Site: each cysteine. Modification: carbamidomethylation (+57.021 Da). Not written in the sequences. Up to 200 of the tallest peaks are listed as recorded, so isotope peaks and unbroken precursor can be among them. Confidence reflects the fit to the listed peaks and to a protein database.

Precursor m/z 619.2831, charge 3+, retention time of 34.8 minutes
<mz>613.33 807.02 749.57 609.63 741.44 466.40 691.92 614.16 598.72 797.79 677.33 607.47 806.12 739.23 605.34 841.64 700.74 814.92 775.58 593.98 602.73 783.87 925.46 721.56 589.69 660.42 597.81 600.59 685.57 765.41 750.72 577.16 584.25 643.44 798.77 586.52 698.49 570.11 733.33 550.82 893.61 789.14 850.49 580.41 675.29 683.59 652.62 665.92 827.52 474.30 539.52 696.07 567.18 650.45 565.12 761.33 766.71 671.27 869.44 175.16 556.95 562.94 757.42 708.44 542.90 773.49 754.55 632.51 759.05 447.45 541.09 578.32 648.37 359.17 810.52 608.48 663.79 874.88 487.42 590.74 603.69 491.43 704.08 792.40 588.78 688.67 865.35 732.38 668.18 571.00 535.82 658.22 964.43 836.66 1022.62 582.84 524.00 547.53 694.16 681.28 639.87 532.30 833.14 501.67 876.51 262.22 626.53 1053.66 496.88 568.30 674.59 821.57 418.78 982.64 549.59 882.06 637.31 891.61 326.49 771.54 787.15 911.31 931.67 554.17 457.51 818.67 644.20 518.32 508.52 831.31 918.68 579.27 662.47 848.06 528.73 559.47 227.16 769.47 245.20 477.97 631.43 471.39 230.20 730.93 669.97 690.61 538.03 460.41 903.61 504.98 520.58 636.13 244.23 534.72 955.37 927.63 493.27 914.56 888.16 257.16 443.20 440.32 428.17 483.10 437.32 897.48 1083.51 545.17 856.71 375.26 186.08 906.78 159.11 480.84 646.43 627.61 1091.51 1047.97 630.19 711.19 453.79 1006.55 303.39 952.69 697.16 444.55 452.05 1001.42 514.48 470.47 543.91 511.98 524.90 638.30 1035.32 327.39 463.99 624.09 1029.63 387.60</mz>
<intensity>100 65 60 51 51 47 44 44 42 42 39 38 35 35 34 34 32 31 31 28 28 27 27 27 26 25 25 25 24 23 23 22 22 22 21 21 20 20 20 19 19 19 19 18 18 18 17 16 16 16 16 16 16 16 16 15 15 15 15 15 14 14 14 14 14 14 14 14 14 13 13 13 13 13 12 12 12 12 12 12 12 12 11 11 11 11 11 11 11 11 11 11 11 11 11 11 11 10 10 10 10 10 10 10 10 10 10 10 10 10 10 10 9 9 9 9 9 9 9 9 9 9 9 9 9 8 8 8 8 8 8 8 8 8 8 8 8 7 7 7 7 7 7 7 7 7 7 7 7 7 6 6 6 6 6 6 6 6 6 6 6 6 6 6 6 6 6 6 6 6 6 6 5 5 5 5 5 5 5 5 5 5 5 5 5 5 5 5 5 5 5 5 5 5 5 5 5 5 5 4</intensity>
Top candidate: SRDQYCDRDGEVISR
Match confidence: 99%
Not ruled out: -
PTMs: only the fixed ones
Elemental formula: C73H118N26O29S
Calculated mass: 1854.8279 Da
Matched intensity: 23%
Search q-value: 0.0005
Protein: Voltage-dependent L-type calcium channel subunit beta-2 (CACNB2, A0A6J0VCQ7)
Position in protein: 623-637
Precursor neutral mass: 1854.827 Da
Residues whose order the peaks leave open: S1-R2, Y5-C6, G10-E11
Labelled peaks:
  613.33 p-H2O+++
  807.02 y13++
  749.57 y12++
  741.44 b12++
  466.40 y8++
  691.92 b11++
  598.72 b9++
  797.79 b13++
  841.64 b14++
  775.58 y7
  925.46 b7
  660.42 y6
  685.57 y11++
  474.30 y4
  175.16 y1
  359.17 b3
  524.00 y9++
  262.22 y2
  375.26 y3

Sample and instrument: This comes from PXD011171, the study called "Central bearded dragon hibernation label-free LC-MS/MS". Species: Pogona vitticeps. The protease used was trypsin. Spectra from Orbitrap Fusion Lumos. The fragment scans are low resolution (about ±0.5 m/z).